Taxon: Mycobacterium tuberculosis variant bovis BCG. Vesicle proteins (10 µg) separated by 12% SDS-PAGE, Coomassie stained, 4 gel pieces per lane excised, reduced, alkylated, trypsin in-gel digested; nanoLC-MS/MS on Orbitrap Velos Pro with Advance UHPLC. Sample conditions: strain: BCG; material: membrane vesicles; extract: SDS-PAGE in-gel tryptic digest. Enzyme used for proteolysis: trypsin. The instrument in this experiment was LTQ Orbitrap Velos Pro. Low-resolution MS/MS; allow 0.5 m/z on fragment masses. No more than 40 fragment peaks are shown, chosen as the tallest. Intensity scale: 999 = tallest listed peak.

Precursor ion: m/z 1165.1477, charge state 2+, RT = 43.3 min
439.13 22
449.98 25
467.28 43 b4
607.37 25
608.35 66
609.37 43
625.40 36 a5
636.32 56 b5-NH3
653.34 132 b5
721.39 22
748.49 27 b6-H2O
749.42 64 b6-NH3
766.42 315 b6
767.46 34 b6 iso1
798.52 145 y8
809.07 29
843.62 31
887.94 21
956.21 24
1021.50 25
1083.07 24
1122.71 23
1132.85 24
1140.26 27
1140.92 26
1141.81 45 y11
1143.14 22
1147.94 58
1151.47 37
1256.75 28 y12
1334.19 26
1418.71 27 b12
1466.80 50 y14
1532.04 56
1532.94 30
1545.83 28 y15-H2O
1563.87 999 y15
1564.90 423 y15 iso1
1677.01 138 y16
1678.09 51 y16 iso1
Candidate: (+57.02)-APQLWLPPLDETIPLSAALAR, 0.30
Measured neutral mass: 2328.281 Da